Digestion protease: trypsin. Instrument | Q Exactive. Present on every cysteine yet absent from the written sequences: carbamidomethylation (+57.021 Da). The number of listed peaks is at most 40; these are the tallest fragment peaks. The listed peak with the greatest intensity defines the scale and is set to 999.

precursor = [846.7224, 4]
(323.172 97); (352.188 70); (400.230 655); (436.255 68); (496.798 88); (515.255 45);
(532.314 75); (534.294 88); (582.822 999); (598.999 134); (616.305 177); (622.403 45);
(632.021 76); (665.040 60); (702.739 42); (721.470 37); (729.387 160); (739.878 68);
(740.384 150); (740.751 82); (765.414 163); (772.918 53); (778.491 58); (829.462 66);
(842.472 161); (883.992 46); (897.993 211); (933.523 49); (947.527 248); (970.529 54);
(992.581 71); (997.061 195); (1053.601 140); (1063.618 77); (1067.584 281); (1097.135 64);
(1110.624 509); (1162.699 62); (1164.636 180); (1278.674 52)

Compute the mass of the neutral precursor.
3382.860 Da, found by subtracting 1.00728 from the m/z and multiplying the difference by 4.

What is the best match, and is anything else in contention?
VRIPGVVGVDAVMGGHLHVVLNPPQLLTDPAGR [very high, 99%]

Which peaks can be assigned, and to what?
| m/z | ion |
|---|---|
| 400.230 | y4 |
| 515.255 | y5 |
| 616.305 | y6 |
| 729.387 | y7 |
| 842.472 | y8 |
| 970.529 | y9 |
| 1067.584 | y10 |
| 534.294 | y10++ |
| 1164.636 | y11 |
| 582.822 | y11++ |
| 1278.674 | y12 |
| 622.403 | b6 |
| 721.470 | b7 |
| 778.491 | b8 |
| 992.581 | b10 |
| 496.798 | b10++ |
| 1063.618 | b11 |
| 532.314 | b11++ |
| 1162.699 | b12 |
| 772.918 | b16++ |
| 829.462 | b17++ |
| 897.993 | b18++ |
| 598.999 | b18+++ |
| 947.527 | b19++ |
| 632.021 | b19+++ |
| 997.061 | b20++ |
| 665.040 | b20+++ |
| 1053.601 | b21++ |
| 702.739 | b21+++ |
| 1110.624 | b22++ |
| 740.751 | b22+++ |
| 323.172 | int(PPQ) |
| 436.255 | int(PPQL) |

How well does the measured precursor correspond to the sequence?
m/z calculated: 846.7238. Resulting error: -1.6 ppm.

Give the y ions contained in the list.
y4, y5, y6, y7, y8, y9, y10, y11 and y12.

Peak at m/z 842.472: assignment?
m/z 842.472 is labelled y8, which refers to the last 8 residues (LLTDPAGR), charge 1+.

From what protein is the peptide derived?
5'-nucleotidase family protein (MXAN_2661, Q1D8Z3), residues 288 to 320.